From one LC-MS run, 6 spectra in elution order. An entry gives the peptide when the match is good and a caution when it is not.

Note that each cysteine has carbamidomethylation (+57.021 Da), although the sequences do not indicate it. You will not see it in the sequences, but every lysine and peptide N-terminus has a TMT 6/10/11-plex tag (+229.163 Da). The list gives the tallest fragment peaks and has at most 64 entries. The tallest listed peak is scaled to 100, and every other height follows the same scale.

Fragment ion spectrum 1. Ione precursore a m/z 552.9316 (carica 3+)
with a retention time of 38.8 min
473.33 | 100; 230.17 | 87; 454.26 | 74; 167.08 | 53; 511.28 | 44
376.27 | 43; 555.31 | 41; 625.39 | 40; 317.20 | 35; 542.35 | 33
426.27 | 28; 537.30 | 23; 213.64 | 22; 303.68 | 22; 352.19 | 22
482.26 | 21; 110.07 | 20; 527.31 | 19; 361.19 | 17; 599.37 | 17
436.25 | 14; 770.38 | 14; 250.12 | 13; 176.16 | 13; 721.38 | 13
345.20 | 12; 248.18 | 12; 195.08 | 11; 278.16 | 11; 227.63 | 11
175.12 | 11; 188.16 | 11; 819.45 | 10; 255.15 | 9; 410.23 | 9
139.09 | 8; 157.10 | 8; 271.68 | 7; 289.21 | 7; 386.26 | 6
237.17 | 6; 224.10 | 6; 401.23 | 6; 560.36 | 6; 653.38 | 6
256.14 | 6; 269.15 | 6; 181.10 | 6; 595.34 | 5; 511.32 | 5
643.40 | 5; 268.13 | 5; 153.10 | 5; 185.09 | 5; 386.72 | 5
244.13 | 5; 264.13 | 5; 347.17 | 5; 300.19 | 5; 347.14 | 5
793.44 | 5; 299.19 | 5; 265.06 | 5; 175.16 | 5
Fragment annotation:
376.27,y1
473.33,y2
237.17,y2++
317.20,b1
454.26,b2
227.63,b2++
555.31,b3
278.16,b3++
542.35,y3-H3PO4
271.68,y3-H3PO4++
643.40,y4-H3PO4
436.25,b2-H2O
537.30,b3-H2O
269.15,b3-H2O++
721.38,b5-H3PO4
361.19,b5-H3PO4++
289.21,a1
426.27,a2
527.31,a3
265.06,internal PS(ph)
110.07,imm(H)
230.17,whole tag
First choice: SHTPS(ph)PTS(ph)PK
Estimated probability: 85%
Alternative assignments: SHTPS(ph)PT(ph)SPK (prob. 10%)
Too few site-determining ions to place the modification firmly.

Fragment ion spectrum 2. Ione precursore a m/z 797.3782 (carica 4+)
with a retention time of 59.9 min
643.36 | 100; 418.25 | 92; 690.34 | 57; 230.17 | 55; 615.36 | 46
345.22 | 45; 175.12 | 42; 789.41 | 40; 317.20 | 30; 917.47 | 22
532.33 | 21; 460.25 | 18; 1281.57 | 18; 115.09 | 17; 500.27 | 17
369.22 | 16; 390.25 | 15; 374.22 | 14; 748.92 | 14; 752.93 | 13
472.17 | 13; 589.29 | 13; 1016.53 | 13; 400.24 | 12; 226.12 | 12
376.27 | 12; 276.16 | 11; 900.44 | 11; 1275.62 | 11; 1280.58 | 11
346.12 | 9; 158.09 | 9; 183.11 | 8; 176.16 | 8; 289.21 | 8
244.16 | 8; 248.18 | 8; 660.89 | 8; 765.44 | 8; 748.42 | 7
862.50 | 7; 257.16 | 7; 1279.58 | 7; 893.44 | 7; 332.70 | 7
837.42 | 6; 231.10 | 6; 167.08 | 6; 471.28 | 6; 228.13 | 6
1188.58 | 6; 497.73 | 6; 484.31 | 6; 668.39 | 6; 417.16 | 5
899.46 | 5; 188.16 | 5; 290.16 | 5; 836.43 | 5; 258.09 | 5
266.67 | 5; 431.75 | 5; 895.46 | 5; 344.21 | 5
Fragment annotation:
175.12,y1
345.22,y3
460.25,y4
589.29,y5
690.34,y6
789.41,y7
917.47,y8
1016.53,y9
1188.58,y11
1275.62,y12
317.20,b1
418.25,b2
643.36,b4
158.09,y1-NH3
257.16,y2-NH3
899.46,y8-H2O
900.44,y8-NH3
400.24,b2-H2O
660.89,b9-H3PO4++
289.21,a1
390.25,a2
615.36,a4
226.12,internal PQ
228.13,internal VQ
231.10,internal TE
346.12,internal TED
417.16,internal TEDA
230.17,whole tag
First choice: STPQPPS(ph)GKTT(ph)PNSGDVQVTEDAVR
Estimated probability: 65%
Alternative assignments: STPQPPS(ph)GKT(ph)TPNSGDVQVTEDAVR (prob. 15%); STPQPPSGKT(ph)T(ph)PNSGDVQVTEDAVR (prob. 5%)
Too few site-determining ions to place the modification firmly.

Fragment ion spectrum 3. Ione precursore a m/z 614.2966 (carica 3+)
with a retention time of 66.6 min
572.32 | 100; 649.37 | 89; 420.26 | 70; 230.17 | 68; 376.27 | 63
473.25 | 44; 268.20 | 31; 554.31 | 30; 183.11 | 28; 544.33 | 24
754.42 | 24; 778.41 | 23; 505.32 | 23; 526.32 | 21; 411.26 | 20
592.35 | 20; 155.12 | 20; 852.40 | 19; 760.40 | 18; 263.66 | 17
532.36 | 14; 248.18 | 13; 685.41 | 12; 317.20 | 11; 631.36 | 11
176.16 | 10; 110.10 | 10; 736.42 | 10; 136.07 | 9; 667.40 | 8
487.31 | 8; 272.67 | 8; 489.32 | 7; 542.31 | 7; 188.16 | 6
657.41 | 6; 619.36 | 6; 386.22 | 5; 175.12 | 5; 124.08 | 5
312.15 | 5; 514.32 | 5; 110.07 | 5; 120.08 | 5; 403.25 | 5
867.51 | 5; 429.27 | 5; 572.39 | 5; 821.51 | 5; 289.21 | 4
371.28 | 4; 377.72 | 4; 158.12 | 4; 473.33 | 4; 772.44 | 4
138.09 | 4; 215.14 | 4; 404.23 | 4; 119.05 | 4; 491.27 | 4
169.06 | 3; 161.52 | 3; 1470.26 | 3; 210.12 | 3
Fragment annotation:
376.27,y1
505.32,y2
592.35,y3
649.37,y4
778.41,y5
317.20,b1
404.23,b2
487.31,y2-H2O
631.36,y4-H2O
760.40,y5-H2O
386.22,b2-H2O
473.25,b3-H3PO4
572.32,b4-H3PO4
685.41,b5-H3PO4
852.40,b6-H3PO4
289.21,a1
230.17,whole tag
First choice: SSS(ph)VLS(ph)LEGSEK
Estimated probability: 95%
Alternative assignments: none

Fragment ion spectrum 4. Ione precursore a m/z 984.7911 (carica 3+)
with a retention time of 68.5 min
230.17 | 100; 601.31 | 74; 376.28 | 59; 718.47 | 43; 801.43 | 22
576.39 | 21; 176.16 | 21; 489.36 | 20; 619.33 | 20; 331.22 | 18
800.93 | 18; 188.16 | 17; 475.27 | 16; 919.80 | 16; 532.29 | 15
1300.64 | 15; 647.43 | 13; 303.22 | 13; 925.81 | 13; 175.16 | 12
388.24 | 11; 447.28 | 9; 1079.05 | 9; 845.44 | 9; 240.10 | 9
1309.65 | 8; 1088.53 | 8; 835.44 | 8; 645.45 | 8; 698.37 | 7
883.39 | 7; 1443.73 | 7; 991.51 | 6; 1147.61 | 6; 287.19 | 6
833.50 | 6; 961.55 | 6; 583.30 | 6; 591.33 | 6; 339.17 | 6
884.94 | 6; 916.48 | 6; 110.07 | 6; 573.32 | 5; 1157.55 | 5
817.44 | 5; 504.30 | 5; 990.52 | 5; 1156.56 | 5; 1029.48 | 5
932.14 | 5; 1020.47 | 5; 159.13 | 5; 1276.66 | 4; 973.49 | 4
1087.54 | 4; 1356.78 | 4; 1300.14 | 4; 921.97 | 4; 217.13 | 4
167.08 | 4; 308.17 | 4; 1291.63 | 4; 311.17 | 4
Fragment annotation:
376.28,y1
489.36,y2
576.39,y3
647.43,y4
718.47,y5
833.50,y6
961.55,y7
1147.61,y9
1276.66,y10
800.93,y13++
331.22,b1
388.24,b2
475.27,b3
532.29,b4
835.44,y14-H3PO4++
601.31,b5-H3PO4
698.37,b6-H3PO4
845.44,b7-H3PO4
916.48,b8-H3PO4
973.49,b9-H3PO4
1087.54,b10-H3PO4
303.22,a1
447.28,a3
504.30,a4
230.17,whole tag
801.43,y13++ M+1
First choice: TGSGS(ph)PFAGNS(ph)PAREGEQDAASLK
Estimated probability: 99%
Alternative assignments: none

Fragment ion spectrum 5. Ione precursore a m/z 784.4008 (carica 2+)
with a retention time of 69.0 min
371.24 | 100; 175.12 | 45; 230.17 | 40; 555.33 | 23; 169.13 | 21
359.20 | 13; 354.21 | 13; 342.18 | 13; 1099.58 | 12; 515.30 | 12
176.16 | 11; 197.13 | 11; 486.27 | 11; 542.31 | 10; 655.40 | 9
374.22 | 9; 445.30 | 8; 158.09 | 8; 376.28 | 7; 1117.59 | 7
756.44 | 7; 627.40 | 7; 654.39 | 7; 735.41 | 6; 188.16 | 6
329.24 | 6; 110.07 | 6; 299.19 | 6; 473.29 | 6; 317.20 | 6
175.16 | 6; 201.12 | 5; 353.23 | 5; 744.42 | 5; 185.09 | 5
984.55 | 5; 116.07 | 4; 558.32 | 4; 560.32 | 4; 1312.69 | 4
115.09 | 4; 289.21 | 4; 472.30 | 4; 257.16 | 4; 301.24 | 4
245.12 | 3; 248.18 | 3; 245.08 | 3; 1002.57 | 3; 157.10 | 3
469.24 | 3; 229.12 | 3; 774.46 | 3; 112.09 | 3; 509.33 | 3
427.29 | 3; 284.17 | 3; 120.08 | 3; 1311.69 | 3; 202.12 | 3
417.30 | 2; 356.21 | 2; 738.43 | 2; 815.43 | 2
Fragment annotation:
175.12,y1
371.24,y3
486.27,y4
815.43,y7
317.20,b1
374.22,b2
473.29,b3
158.09,y1-NH3
257.16,y2-NH3
353.23,y3-H2O
354.21,y3-NH3
469.24,y4-NH3
356.21,b2-H2O
542.31,b4-H3PO4
655.40,b5-H3PO4
756.44,b6-H3PO4
984.55,b8-H3PO4
1099.58,b9-H3PO4
289.21,a1
445.30,a3
735.41,p-H3PO4++
157.10,internal GV
169.13,internal PV-CO
197.13,internal PV
201.12,internal ID-CO
229.12,internal ID
112.09,imm(R-NH3)
230.17,whole tag
First choice: SGVS(ph)ITIDDPVR
Estimated probability: 80%
Alternative assignments: SGVSIT(ph)IDDPVR (prob. 20%)
Too few site-determining ions to place the modification firmly.

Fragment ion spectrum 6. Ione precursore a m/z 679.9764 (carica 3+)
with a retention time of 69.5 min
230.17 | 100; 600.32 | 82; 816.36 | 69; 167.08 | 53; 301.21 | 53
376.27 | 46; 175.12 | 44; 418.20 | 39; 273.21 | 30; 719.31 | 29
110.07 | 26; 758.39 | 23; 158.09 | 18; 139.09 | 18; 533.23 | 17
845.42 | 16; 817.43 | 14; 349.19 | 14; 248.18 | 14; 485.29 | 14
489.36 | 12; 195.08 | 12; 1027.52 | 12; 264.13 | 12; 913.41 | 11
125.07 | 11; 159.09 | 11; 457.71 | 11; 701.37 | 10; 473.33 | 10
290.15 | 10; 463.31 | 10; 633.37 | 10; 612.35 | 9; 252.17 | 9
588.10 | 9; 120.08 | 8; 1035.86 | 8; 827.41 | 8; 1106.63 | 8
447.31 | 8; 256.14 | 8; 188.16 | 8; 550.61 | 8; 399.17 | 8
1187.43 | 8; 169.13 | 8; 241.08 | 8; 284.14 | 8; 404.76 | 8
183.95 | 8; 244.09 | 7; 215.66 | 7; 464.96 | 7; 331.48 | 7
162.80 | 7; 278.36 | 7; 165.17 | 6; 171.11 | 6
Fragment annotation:
175.12,y1
290.15,y2
418.20,y3
533.23,y4
719.31,y5
816.36,y6
913.41,y7
301.21,b1
485.29,b3
600.32,b4
701.37,b5
758.39,b6
845.42,b7
158.09,y1-NH3
827.41,b7-H2O
1027.52,b9-H3PO4
273.21,a1
244.09,internal DQ
256.14,internal PW-CO
284.14,internal PW
159.09,imm(W)
230.17,whole tag
First choice: APSDTGSLS(ph)PPWDQDR
Estimated probability: 99%
Alternative assignments: none

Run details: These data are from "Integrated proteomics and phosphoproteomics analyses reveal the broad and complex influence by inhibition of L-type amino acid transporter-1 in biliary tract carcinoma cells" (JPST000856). The biological source of the sample is Homo sapiens. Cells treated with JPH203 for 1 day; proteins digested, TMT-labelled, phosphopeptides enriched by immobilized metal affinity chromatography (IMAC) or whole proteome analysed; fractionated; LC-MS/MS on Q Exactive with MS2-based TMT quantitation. The sample: strain: KKU-100; material: biliary tract cancer cells; extract: IMAC phosphopeptide enrichment. The protease here was trypsin. Instrument = Q Exactive.